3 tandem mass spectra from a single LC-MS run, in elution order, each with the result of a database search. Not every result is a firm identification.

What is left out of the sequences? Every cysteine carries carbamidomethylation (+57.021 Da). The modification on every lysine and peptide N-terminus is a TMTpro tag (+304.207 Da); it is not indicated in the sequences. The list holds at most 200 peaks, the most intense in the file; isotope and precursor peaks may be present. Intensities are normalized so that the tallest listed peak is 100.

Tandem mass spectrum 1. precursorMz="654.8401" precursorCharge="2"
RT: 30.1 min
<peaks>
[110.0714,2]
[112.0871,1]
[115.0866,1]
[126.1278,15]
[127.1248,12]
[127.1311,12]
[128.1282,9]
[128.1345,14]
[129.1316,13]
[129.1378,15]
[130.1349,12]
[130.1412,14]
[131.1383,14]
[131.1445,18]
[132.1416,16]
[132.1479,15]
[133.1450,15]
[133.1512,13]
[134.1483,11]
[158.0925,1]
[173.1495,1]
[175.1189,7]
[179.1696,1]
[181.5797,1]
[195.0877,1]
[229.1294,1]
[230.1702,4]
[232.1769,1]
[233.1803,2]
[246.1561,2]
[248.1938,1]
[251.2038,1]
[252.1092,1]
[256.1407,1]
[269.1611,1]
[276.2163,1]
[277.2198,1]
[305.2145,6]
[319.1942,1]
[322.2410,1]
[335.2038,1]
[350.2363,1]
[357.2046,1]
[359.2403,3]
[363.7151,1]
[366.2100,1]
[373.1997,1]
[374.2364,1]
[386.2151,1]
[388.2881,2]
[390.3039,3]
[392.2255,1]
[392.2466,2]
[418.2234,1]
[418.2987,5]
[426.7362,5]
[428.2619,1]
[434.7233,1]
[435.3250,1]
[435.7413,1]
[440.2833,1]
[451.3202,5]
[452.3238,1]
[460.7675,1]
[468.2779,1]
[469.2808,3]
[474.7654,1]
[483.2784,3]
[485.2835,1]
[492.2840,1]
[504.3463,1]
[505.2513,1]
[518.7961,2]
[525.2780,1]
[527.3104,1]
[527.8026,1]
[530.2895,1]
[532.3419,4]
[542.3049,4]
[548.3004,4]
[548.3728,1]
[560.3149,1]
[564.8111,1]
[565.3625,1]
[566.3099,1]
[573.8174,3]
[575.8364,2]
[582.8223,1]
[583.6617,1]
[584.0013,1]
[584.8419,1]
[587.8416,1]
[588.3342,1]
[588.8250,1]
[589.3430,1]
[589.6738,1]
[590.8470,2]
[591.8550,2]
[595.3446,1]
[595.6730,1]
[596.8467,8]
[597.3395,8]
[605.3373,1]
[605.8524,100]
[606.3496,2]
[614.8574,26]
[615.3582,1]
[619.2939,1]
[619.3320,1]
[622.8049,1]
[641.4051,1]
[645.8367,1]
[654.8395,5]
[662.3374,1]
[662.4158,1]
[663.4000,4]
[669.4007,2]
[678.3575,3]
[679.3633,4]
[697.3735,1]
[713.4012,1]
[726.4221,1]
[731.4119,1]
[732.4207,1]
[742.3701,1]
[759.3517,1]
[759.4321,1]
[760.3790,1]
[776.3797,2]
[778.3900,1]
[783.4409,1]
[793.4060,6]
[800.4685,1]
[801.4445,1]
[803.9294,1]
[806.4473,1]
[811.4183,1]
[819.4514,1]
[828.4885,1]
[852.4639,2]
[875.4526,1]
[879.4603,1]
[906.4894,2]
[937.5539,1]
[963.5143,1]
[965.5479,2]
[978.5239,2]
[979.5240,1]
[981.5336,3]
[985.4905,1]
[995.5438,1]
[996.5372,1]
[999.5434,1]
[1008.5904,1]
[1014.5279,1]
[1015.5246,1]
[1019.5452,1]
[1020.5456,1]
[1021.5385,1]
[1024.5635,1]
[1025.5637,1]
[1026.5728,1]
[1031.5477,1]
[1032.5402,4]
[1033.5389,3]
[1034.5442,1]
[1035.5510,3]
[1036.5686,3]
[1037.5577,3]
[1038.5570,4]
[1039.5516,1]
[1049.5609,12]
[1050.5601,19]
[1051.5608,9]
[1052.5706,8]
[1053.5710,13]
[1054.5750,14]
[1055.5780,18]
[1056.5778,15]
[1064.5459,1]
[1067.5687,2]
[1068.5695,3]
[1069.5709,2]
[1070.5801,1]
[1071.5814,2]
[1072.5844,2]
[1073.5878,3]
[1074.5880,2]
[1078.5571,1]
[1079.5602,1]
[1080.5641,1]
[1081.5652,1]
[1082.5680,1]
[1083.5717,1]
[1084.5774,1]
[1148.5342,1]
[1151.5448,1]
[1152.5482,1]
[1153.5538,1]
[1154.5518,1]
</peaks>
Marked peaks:
175.1189 y1+
246.1561 y2+
359.2403 y3+
418.2987 b1+
532.3419 b2+
669.4007 b3+
726.4221 b4+
363.7151 b4++
783.4409 b5+
392.2255 b5++
158.0925 y1-NH3+
229.1294 y2-NH3+
428.2619 y4-H3PO4+
485.2835 y5-H3PO4+
542.3049 y6-H3PO4+
679.3633 y7-H3PO4+
793.4060 y8-H3PO4+
852.4639 b6-H3PO4+
426.7362 b6-H3PO4++
965.5479 b7-H3PO4+
483.2784 b7-H3PO4++
518.7961 b8-H3PO4++
390.3039 a1+
504.3463 a2+
641.4051 a3+
605.8524 precursor-H3PO4++
645.8367 precursor-H2O++
654.8395 precursor++
195.0877 int(HG)
252.1092 int(NH)
110.0714 immonium H
112.0871 immonium R-NH3
305.2145 whole tag
126.1278 reporter ion
127.1248 reporter ion
127.1311 reporter ion
128.1282 reporter ion
128.1345 reporter ion
129.1316 reporter ion
129.1378 reporter ion
130.1349 reporter ion
130.1412 reporter ion
131.1383 reporter ion
131.1445 reporter ion
132.1416 reporter ion
132.1479 reporter ion
133.1450 reporter ion
133.1512 reporter ion
134.1483 reporter ion
606.3496 precursor-H3PO4++ isotope
Candidates: {"INHGGS[+79.9663]LAR": "firm"}
Mods: phosphorylation on S6; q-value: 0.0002; Taxon: Mus musculus

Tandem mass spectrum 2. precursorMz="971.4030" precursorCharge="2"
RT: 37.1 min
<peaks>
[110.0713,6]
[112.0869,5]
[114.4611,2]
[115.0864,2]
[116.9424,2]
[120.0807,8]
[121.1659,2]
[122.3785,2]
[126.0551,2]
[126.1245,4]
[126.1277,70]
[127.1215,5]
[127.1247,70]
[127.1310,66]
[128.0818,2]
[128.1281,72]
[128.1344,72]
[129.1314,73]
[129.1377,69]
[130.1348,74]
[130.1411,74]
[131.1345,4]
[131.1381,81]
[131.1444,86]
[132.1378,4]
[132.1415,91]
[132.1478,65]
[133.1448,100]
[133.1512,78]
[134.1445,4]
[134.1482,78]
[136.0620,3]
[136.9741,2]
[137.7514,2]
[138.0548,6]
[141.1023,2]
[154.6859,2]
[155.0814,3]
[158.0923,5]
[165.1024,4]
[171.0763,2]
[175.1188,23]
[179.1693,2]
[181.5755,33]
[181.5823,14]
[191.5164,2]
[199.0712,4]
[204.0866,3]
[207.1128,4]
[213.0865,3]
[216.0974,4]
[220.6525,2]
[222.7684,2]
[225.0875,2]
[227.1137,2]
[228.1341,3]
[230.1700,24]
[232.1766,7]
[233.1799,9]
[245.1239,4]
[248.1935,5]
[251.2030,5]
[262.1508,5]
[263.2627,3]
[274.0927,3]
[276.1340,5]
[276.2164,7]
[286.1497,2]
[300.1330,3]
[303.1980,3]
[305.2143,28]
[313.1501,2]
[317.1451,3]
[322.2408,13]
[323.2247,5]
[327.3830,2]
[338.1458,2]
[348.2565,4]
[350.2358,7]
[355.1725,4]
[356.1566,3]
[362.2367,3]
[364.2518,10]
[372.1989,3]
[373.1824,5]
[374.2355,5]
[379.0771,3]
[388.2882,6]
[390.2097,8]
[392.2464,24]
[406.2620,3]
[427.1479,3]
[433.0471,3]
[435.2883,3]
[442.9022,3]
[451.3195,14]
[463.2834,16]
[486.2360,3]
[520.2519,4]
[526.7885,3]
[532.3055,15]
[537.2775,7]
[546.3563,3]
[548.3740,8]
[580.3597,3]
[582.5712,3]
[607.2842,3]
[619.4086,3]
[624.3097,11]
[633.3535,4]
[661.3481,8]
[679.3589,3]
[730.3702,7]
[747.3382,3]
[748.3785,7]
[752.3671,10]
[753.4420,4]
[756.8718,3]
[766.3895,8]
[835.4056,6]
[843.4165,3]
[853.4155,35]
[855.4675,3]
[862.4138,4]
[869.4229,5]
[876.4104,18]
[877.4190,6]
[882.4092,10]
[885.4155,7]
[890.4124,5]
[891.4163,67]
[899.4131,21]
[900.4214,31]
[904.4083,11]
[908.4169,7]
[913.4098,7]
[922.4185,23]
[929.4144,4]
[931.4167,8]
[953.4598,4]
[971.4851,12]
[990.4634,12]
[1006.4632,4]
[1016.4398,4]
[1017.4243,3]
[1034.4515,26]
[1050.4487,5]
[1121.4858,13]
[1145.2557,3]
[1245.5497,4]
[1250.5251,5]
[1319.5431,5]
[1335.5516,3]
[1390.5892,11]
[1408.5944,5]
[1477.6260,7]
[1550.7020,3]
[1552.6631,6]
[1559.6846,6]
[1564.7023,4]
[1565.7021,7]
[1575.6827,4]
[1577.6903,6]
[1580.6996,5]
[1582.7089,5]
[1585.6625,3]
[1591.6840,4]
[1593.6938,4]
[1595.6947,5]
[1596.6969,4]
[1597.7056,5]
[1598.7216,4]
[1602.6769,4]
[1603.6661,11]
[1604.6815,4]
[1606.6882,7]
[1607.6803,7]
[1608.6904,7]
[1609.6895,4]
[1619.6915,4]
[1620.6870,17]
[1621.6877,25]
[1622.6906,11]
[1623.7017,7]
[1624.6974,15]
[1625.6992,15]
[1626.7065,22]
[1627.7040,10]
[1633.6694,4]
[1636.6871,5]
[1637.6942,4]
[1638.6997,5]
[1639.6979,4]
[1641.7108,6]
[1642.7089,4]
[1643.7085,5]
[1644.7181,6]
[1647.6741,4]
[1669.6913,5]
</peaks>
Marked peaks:
175.1188 y1+
262.1508 y2+
390.2097 y3+
537.2775 y4+
624.3097 y5+
752.3671 y6+
853.4155 y7+
392.2464 b1+
463.2834 b2+
158.0923 y1-NH3+
245.1239 y2-NH3+
372.1989 y3-H2O+
373.1824 y3-NH3+
520.2519 y4-NH3+
607.2842 y5-NH3+
835.4056 y7-H2O+
532.3055 b3-H3PO4+
661.3481 b4-H3PO4+
748.3785 b5-H3PO4+
1669.6913 b12-H3PO4+
364.2518 a1+
435.2883 a2+
922.4185 precursor-H3PO4++
317.1451 int(TQS)
112.0869 immonium R-NH3
120.0807 immonium F
305.2143 whole tag
126.1245 reporter ion
126.1277 reporter ion
127.1215 reporter ion
127.1247 reporter ion
127.1310 reporter ion
128.1281 reporter ion
128.1344 reporter ion
129.1314 reporter ion
129.1377 reporter ion
130.1348 reporter ion
130.1411 reporter ion
131.1345 reporter ion
131.1381 reporter ion
131.1444 reporter ion
132.1378 reporter ion
132.1415 reporter ion
132.1478 reporter ion
133.1448 reporter ion
133.1512 reporter ion
134.1445 reporter ion
134.1482 reporter ion
Candidates: {"SAS[+79.9663]ESY[+79.9663]TQSFQSR": "tentative", "SAS[+79.9663]ESYT[+79.9663]QSFQSR": "speculative", "SASESY[+79.9663]T[+79.9663]QSFQSR": "speculative", "SASES[+79.9663]Y[+79.9663]TQSFQSR": "speculative"}
Taxon: Mus musculus

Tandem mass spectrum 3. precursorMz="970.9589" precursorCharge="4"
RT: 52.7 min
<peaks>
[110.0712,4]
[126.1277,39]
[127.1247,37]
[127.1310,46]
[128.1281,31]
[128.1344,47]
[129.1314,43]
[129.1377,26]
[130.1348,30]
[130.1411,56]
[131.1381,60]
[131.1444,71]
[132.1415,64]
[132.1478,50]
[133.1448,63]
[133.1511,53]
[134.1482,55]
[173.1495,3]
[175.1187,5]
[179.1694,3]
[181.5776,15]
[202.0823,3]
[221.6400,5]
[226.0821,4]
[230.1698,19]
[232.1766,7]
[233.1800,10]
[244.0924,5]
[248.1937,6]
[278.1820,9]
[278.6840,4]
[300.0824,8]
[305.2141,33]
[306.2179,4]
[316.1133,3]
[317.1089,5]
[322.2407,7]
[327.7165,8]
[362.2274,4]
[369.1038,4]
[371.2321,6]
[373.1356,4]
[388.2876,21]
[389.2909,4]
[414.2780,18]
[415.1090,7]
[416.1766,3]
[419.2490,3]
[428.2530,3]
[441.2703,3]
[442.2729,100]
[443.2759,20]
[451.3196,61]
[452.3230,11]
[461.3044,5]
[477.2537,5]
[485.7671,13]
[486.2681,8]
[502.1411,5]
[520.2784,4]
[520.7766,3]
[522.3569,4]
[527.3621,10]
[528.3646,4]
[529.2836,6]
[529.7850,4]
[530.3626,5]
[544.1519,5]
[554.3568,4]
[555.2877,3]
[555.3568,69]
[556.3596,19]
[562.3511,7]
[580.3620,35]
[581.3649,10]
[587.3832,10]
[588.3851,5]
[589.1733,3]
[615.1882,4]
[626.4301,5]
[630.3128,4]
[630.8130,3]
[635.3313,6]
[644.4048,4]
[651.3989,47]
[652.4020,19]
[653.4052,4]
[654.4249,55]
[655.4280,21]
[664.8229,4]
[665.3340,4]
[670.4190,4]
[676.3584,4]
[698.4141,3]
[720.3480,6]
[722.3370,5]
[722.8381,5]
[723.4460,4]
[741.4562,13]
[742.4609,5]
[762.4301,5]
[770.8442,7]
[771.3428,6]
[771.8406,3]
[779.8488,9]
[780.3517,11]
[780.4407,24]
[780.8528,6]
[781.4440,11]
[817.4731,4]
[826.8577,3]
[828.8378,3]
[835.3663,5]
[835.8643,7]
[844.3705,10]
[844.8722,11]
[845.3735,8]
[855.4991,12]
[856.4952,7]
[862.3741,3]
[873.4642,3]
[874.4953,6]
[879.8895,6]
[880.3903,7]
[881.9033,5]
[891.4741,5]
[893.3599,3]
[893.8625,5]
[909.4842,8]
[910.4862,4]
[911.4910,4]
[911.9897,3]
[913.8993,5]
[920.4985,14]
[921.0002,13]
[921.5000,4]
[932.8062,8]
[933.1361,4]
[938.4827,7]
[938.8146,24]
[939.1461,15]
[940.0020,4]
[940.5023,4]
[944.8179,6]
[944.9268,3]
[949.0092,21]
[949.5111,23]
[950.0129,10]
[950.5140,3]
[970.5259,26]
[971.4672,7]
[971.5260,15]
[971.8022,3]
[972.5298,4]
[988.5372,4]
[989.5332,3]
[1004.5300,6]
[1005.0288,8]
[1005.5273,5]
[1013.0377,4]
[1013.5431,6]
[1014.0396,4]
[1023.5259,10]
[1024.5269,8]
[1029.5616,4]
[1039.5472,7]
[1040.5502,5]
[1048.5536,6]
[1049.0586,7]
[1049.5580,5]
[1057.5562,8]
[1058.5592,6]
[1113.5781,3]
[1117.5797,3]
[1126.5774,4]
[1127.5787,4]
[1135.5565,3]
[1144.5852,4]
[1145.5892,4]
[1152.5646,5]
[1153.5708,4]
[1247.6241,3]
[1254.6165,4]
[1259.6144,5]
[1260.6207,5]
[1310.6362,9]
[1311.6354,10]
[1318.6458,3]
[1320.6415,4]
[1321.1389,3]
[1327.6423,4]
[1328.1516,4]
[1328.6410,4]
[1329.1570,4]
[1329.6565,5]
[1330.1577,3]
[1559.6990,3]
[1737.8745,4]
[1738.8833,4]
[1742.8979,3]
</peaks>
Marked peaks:
451.3196 y1+
580.3620 y2+
651.3989 y3+
780.4407 y4+
909.4842 y5+
1023.5259 y6+
1152.5646 y7+
1310.6362 y9+
920.4985 y11++
949.0092 y12++
1013.0377 y13++
1048.5536 y14++
442.2729 b1+
221.6400 b1++
555.3568 b2+
278.1820 b2++
654.4249 b3+
327.7165 b3++
741.4562 b4+
371.2321 b4++
855.4991 b5+
428.2530 b5++
485.7671 b6++
1057.5562 b7+
529.2836 b7++
1144.5852 b8+
1259.6144 b9+
630.3128 b9++
828.8378 b12++
893.3599 b13++
562.3511 y2-H2O+
762.4301 y4-H2O+
891.4741 y5-H2O+
940.0020 y12-H2O++
1004.5300 y13-NH3++
723.4460 b4-H2O+
362.2274 b4-H2O++
419.2490 b5-H2O++
477.2537 b6-NH3++
1039.5472 b7-H2O+
520.2784 b7-H2O++
1126.5774 b8-H2O+
664.8229 b10-H3PO4++
722.3370 b11-H3PO4++
779.8488 b12-H3PO4++
844.3705 b13-H3PO4++
879.8895 b14-H3PO4++
414.2780 a1+
527.3621 a2+
626.4301 a3+
1029.5616 a7+
202.0823 int(SN)
226.0821 int(EN-H2O)
244.0924 int(EN)
316.1133 int(DEA)
317.1089 int(SND)
373.1356 int(ENE)
416.1766 int(VSND)
530.3626 int(PK)
587.3832 int(GPK)
644.4048 int(GPKG)
817.4731 int(PKGTE)
110.0712 immonium H
305.2141 whole tag
126.1277 reporter ion
127.1247 reporter ion
127.1310 reporter ion
128.1281 reporter ion
128.1344 reporter ion
129.1314 reporter ion
129.1377 reporter ion
130.1348 reporter ion
130.1411 reporter ion
131.1381 reporter ion
131.1444 reporter ion
132.1415 reporter ion
132.1478 reporter ion
133.1448 reporter ion
133.1511 reporter ion
134.1482 reporter ion
278.6840 b2++ isotope
306.2179 whole tag isotope
443.2759 b1+ isotope
452.3230 y1+ isotope
486.2681 b6++ isotope
520.7766 b7-H2O++ isotope
528.3646 a2+ isotope
529.7850 b7++ isotope
556.3596 b2+ isotope
581.3649 y2+ isotope
588.3851 int(GPK) isotope
630.8130 b9++ isotope
652.4020 y3+ isotope
653.4052 y3+ 2nd isotope
655.4280 b3+ isotope
722.8381 b11-H3PO4++ isotope
742.4609 b4+ isotope
780.3517 b12-H3PO4++ isotope
780.8528 b12-H3PO4++ 2nd isotope
781.4440 y4+ isotope
844.8722 b13-H3PO4++ isotope
845.3735 b13-H3PO4++ 2nd isotope
856.4952 b5+ isotope
880.3903 b14-H3PO4++ isotope
893.8625 b13++ isotope
910.4862 y5+ isotope
911.4910 y5+ 2nd isotope
921.0002 y11++ isotope
921.5000 y11++ 2nd isotope
940.5023 y12-H2O++ isotope
949.5111 y12++ isotope
950.0129 y12++ 2nd isotope
950.5140 y12++ 3rd isotope
1005.0288 y13-NH3++ isotope
1005.5273 y13-NH3++ 2nd isotope
1013.5431 y13++ isotope
1014.0396 y13++ 2nd isotope
1024.5269 y6+ isotope
1040.5502 b7-H2O+ isotope
1049.0586 y14++ isotope
1049.5580 y14++ 2nd isotope
1058.5592 b7+ isotope
1127.5787 b8-H2O+ isotope
1145.5892 b8+ isotope
1153.5708 y7+ isotope
1260.6207 b9+ isotope
1311.6354 y9+ isotope
Candidates: {"HIVSNDSSDS[+79.9663]DDEAQGPKGTENEEAEK": "firm"}
Mods: phosphorylation on S10; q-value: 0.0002; Taxon: Mus musculus

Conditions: Source organism: Mus musculus. The study asks how the Parkinson's disease-linked LRRK2 G2019S variant, and a kinase-dead D1994A mutant, change LRRK2 substrate phosphorylation in mouse bone marrow-derived macrophages after lysosomal damage. Wild-type and mutant macrophages, untreated or treated with LLOMe, were compared by TMTpro 16-plex proteomics and phosphoproteomics with four replicates per condition. Cells lysed in urea buffer, reduced, alkylated, digested with LysC and trypsin, TMTpro 16-plex labelled and pooled. Phosphopeptides enriched by sequential metal oxide affinity chromatography (SMOAC), basic reversed-phase fractionated, analysed on an Orbitrap Eclipse with HCD MS2 or SPS MS3. Digest: trypsin. MS2 spectra: HCD, acquired on Orbitrap Eclipse.